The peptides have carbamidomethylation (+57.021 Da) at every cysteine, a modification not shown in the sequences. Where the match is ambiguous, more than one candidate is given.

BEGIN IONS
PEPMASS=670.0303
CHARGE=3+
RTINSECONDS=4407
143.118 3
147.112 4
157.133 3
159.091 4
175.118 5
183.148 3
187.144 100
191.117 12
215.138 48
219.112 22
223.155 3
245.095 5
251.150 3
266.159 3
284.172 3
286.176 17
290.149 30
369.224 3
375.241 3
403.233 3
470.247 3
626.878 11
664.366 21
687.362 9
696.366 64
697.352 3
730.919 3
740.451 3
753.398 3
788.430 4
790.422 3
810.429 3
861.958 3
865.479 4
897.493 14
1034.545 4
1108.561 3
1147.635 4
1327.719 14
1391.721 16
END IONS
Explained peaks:
- 147.11: y1 +K
- 284.17: y2 +H
- 470.25: y3 +W
- 897.49: y7
- 1034.55: y8 +H
- 1147.64: y9 +I
- 1391.72: y11 +PM(+15.99)
- 696.37: y11++
- 788.43: y13++ +AI
- 861.96: y14++ +F
- 215.14: b2 +TL
- 286.18: b3 +A
- 266.16: y2-H2O
- 1327.72: y11-CH4SO
- 664.37: y11-CH4SO++
- 687.36: y11-H2O++
- 187.14: a2
- 191.12: int. AF-CO
- 219.11: int. AF
- 223.16: int. IH-CO
- 245.10: int. PM(+15.99)
- 251.15: int. IH
- 290.15: int. AFA
- 403.23: int. LAFA
- 159.09: immonium W
Shortlist:
1) TLAFAIPM(+15.99)IHSVLQWHK | near certain, 99%
Modified residues: oxidation on M8
Elemental formula: C95H146N24O22S
Calculated monoisotopic mass: 2007.0764 Da
Precursor error: -3.7 ppm
Source protein: ATP-dependent RNA helicase DDX24 (Ddx24, Q9ESV0)
Species: Mus musculus
Order not shown by the fragments: T1-L2, A5-I6, P7-M8, S11-Q14

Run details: Sample species: Mus musculus. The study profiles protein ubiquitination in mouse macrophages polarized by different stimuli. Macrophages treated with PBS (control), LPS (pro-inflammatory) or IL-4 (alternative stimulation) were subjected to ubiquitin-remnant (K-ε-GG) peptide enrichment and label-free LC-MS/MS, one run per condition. The sample: material: macrophages; treatment: interleukin-4; extract: K-ε-GG ubiquitin remnant peptide enrichment. Proteolytic enzyme: trypsin. Instrument = Q Exactive; fragmentation = HCD.